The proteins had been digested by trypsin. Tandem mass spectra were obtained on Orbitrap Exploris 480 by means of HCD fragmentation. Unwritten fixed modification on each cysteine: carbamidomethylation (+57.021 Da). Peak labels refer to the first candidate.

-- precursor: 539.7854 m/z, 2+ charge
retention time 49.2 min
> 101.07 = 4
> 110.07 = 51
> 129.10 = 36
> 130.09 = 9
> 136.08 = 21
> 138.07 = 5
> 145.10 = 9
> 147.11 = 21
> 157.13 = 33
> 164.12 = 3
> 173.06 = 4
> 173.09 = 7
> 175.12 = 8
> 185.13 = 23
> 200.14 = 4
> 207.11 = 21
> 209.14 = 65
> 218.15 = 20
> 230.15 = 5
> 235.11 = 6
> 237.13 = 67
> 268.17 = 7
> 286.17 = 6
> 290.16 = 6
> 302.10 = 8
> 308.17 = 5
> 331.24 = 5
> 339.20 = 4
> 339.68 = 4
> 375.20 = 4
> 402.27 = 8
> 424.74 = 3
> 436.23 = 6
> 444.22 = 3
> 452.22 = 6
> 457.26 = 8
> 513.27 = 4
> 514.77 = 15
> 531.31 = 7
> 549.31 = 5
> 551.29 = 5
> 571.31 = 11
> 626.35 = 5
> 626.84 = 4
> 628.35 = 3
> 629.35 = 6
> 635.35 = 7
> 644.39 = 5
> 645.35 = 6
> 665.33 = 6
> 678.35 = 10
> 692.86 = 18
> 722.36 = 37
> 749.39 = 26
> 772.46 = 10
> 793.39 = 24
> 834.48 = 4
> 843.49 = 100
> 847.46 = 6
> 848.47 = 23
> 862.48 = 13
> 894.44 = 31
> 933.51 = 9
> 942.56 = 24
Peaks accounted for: 175.12 [y1] | 452.22 [y3] | 551.29 [y4] | 665.33 [y5] | 722.36 [y6] | 793.39 [y7] | 894.44 [y8] | 185.13 [b2] | 286.17 [b3] | 268.17 [b3-H2O] | 339.20 [b4-H2O] | 157.13 [a2] | 136.08 [imm Y]
Proposed sequence: ALTAGNVNYR [almost certain, 99%]
Modified residues: none
Theoretical neutral mass: 1077.5567 Da
Explained intensity: 23%
Peptide ends: one end was not made by the enzyme
Order taken from the database: A1-L2, N8-Y9